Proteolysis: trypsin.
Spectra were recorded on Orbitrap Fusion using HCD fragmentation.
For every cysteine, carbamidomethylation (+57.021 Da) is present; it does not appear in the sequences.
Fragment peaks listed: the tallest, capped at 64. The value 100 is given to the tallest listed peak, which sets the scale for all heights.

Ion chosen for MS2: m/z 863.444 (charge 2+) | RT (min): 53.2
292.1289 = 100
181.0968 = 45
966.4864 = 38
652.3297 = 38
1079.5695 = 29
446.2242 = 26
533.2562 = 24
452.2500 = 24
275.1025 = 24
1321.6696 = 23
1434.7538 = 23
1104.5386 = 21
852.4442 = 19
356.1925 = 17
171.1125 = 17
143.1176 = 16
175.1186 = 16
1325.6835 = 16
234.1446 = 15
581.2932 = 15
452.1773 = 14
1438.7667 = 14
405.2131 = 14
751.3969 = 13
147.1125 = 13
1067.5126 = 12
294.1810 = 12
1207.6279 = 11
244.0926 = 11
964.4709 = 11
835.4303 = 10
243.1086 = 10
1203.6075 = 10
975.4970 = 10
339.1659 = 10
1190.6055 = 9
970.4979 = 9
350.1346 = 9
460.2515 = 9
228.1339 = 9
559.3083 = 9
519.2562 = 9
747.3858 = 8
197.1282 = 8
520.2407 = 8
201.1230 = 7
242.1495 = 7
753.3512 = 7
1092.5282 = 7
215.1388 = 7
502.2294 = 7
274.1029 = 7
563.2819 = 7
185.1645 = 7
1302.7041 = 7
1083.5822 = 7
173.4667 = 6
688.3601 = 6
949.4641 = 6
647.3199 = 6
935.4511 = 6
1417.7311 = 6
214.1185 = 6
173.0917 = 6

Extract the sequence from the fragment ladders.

The precursor at m/z 863.444, charge 2+, has a neutral mass of 1724.873 Da.

Start at 19.018 (water plus a proton) and follow the y series from the C-terminus:
y1 147.1125: +128.0947 = K
y2 294.1810: +147.0685 = F
y4 452.2500: +158.0690 = possibly A + S, or G + T (order not shown)
y5 581.2932: +129.0432 = E
y6 652.3297: +71.0365 = A
y7 751.3969: +99.0672 = V
y8 852.4442: +101.0473 = T
y9 966.4864: +114.0422 = N
y10 1079.5695: +113.0831 = L/I
y11 1207.6279: +128.0584 = Q
y12 1321.6696: +114.0417 = N
y13 1434.7538: +113.0842 = L/I
Intact peptide (MH+) less the final y ion: 291.13 = possibly Q + Y (order not shown)

b ions in order from the N-terminus, measured from a proton (1.007):
b2 292.1289: +291.1216 = possibly Q + Y (order not shown)
b3 405.2131: +113.0842 = L/I
b4 519.2562: +114.0431 = N
b5 647.3199: +128.0637 = Q
b? 975.4970: +328.1771 = unidentified residues

Sequence with mass gaps: [gap 291.1216]LNQLNTVAE[gap 158.0690]FK. Leu and Ile weigh the same, so both are written L.

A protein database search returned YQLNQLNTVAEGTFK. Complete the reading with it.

291.1216: YQ, 291.122 by calculation
158.0690: GT, 158.069 by calculation
Its calculated mass is 1724.873 Da, and the precursor gives 1724.873.

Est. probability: 0.99
Annotation:
- y1, 147.1125
- y2, 294.1810
- y4, 452.2500
- y5, 581.2932
- y6, 652.3297
- y7, 751.3969
- y8, 852.4442
- y9, 966.4864
- y10, 1079.5695
- y11, 1207.6279
- y12, 1321.6696
- y13, 1434.7538
- b2, 292.1289
- b3, 405.2131
- b4, 519.2562
- b5, 647.3199
- b8, 975.4970
- y5-H2O, 563.2819
- y9-NH3, 949.4641
- y11-NH3, 1190.6055
- y13-NH3, 1417.7311
- b2-NH3, 275.1025
- b4-NH3, 502.2294
- int(VA-CO), 143.1176
- int(VA), 171.1125
- int(TV), 201.1230
- int(LN), 228.1339
- int(QL), 242.1495
- int(NQ), 243.1086
- int(QLN), 356.1925